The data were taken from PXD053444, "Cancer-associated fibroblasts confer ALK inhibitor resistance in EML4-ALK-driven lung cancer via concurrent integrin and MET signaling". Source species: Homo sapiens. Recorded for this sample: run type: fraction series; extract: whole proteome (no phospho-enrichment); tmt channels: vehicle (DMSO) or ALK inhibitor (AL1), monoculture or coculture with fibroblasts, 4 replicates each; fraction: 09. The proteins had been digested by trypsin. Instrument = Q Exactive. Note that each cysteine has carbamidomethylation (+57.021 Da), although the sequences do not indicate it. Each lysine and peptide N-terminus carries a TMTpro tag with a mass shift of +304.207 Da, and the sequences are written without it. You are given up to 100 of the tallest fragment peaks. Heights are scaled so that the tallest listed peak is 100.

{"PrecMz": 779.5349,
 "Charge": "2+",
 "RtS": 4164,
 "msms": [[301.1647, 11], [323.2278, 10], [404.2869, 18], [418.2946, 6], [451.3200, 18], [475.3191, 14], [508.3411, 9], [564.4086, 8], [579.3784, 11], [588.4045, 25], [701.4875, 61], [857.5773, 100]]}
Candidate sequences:
#1 VALLPPVLK (confidence 0.99)
Error: +2.4 ppm
Bonds covered: 6 of 8
From protein: F-actin-uncapping protein LRRC16A (CARMIL1, Q5VZK9)
Precursor neutral mass: 1557.055 Da
Stretches of unproven order: P5-V7
Matched peaks:
mz,ion
404.29,b1
451.32,y1
475.32,b2
564.41,y2
588.40,b3
701.49,b4
857.58,y5